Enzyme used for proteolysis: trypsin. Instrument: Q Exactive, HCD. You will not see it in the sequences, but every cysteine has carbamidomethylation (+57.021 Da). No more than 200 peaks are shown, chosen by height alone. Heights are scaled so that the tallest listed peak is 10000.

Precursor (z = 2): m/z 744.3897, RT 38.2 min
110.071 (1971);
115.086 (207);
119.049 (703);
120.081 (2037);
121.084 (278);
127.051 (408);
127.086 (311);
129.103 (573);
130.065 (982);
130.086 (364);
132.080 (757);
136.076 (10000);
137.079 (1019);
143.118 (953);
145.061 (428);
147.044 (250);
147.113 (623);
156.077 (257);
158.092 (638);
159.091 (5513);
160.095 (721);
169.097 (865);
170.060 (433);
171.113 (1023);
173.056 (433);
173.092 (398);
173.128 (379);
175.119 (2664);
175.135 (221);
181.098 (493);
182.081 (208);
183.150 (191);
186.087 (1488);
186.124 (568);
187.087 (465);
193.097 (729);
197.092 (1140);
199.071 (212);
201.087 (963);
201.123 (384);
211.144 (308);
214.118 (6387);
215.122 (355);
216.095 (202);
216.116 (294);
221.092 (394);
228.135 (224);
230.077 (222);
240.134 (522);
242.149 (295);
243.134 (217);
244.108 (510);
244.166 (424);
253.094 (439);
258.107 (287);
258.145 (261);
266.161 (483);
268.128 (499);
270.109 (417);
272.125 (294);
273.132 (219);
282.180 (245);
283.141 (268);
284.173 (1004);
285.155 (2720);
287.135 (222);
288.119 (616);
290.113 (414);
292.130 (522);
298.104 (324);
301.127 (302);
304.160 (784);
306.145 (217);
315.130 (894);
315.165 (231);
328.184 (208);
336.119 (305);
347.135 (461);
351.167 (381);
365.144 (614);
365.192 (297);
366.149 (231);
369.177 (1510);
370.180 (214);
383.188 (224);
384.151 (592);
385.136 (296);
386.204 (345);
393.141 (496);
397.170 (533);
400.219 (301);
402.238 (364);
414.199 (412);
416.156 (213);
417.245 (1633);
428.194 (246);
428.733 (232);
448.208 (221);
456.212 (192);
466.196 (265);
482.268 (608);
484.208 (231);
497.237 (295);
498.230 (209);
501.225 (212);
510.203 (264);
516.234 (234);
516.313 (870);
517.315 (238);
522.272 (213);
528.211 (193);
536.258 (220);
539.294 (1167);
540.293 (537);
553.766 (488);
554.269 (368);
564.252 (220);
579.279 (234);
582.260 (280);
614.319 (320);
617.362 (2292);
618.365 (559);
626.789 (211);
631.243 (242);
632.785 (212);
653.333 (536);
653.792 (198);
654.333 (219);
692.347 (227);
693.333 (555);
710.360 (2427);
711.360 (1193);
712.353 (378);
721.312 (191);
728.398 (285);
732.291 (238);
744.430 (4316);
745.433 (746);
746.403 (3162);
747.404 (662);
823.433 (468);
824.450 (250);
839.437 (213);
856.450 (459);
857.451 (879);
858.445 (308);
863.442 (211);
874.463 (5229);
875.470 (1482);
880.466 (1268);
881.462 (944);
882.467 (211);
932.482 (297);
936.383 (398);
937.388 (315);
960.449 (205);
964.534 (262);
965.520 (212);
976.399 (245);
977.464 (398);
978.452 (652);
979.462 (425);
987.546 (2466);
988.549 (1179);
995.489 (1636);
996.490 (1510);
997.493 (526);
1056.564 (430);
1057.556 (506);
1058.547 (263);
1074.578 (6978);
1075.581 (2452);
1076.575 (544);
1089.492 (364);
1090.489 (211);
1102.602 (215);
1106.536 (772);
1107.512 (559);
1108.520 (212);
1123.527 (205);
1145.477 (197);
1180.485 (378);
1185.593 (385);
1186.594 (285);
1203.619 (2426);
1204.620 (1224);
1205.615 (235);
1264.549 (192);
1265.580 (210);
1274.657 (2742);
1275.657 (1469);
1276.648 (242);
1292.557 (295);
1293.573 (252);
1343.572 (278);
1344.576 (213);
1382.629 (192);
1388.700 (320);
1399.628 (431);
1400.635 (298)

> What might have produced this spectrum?
1. VNAESLQETVLER | secure

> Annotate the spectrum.
* 158.09 = y1-NH3
* 173.09 = internal AE-CO
* 173.13 = internal SL-CO
* 175.12 = y1
* 186.09 = internal NA
* 186.12 = a2
* 197.09 = b2-NH3
* 201.09 = internal AE
* 201.12 = internal SL
* 214.12 = b2
* 215.12 = b2 isotope
* 242.15 = internal LQ
* 243.13 = internal LE
* 258.11 = internal QE
* 268.13 = b3-NH3
* 270.11 = internal AES-H2O
* 285.16 = b3
* 287.14 = y2-NH3
* 288.12 = internal AES
* 304.16 = y2
* 315.13 = internal NAE
* 365.19 = y6-NH3²⁺
* 386.20 = a4
* 397.17 = b4-NH3
* 400.22 = y3-NH3
* 414.20 = b4
* 417.25 = y3
* 428.73 = y7-H2O²⁺
* 484.21 = b5-NH3
* 501.23 = b5
* 516.31 = y4
* 517.32 = y4 isotope
* 614.32 = b6
* 617.36 = y5
* 618.37 = y5 isotope
* 728.40 = y6-H2O
* 746.40 = y6
* 747.40 = y6 isotope
* 856.45 = y7-H2O
* 874.46 = y7
* 875.47 = y7 isotope
* 987.55 = y8
* 988.55 = y8 isotope
* 1056.56 = y9-H2O
* 1057.56 = y9-NH3
* 1074.58 = y9
* 1075.58 = y9 isotope
* 1076.58 = y9 2nd isotope
* 1203.62 = y10
* 1204.62 = y10 isotope
* 1205.62 = y10 2nd isotope
* 1274.66 = y11
* 1275.66 = y11 isotope
* 1388.70 = y12

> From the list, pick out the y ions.
y1, y2, y3, y4, y5, y6, y7, y8, y9, y10, y11 and y12.